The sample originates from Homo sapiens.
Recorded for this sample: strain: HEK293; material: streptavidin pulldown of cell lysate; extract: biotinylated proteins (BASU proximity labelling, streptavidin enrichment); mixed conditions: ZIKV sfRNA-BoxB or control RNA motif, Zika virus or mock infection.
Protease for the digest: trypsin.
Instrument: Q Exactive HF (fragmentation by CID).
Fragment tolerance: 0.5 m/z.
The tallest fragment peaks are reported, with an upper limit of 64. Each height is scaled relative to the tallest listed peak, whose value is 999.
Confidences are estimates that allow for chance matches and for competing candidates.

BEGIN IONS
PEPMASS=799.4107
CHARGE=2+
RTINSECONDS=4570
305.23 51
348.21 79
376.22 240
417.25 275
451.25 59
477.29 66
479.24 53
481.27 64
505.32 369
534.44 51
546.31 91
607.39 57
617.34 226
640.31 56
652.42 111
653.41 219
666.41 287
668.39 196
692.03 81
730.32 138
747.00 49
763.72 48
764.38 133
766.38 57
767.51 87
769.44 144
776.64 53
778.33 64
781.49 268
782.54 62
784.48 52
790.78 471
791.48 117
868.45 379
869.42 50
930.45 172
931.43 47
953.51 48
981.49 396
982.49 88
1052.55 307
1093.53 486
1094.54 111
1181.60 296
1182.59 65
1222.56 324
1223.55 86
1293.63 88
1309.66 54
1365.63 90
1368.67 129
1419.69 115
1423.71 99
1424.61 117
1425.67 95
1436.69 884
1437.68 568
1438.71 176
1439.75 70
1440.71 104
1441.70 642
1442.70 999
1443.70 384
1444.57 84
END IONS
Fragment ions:
* 417.25 = y3 +QNR
* 546.31 = y4 +E
* 617.34 = y5 +A
* 730.32 = y6 +L
* 930.45 = y8 +EA
* 1093.53 = y9 +Y
* 1222.56 = y10 +E
* 376.22 = b1 +(tmtpro)-A
* 505.32 = b2 +E
* 668.39 = b3 +Y
* 868.45 = b5 +EA
* 981.49 = b6 +L
* 1052.55 = b7 +A
* 1181.60 = b8 +E
* 1309.66 = b9 +Q
* 1423.71 = b10 +N
* 784.48 = y7-NH3
* 348.21 = a1
* 477.29 = a2
* 640.31 = a3
* 769.44 = a4
* 953.51 = a6
* 790.78 = prec-H2O 2+
* 869.42 = b5 iso1
* 931.43 = y8 iso1
* 982.49 = b6 iso1
* 1094.54 = y9 iso1
* 1182.59 = b8 iso1
* 1223.55 = y10 iso1
Suggested sequence: (tmtpro)-AEYEALAEQNR
Confidence in the match: 0.99
Calculated mass: 1596.8068 Da | Error: +0.0 ppm | Share of listed intensity explained: 45% | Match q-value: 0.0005